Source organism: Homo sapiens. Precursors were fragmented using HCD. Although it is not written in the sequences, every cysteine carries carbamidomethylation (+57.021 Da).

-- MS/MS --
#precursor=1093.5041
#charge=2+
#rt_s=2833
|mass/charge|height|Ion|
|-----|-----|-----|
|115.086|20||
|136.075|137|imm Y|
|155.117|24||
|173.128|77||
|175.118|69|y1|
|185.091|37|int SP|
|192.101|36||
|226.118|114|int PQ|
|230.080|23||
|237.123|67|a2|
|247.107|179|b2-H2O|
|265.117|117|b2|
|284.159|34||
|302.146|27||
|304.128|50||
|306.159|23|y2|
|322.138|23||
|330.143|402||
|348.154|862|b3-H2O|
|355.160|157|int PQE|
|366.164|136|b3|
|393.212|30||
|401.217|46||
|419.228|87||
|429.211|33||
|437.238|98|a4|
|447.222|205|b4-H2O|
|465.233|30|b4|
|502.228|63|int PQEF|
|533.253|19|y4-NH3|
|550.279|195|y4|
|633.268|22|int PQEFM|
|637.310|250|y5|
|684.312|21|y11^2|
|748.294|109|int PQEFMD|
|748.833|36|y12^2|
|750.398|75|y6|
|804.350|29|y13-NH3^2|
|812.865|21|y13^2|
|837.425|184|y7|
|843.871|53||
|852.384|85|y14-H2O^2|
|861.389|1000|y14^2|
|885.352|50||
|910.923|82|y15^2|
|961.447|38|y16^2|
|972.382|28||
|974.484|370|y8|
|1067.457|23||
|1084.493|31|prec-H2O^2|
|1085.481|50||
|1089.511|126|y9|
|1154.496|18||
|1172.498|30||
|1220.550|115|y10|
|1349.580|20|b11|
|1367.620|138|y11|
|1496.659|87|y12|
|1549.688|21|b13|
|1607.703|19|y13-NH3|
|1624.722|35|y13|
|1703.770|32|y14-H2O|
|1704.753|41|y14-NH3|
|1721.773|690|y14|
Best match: YTTVPQEFMDHSISPFMR
Probability: 99%
Mods: none | Molecular formula: C98H144N24O29S2 | Calculated mass: 2184.9972 Da | Precursor mass error: -1.6 ppm | Share of listed intensity explained: 84% | Backbone bonds with an ion: 15 of 17 | Taxon: Homo sapiens | Order not fixed by the main ion series: Y1-T2, P15-F16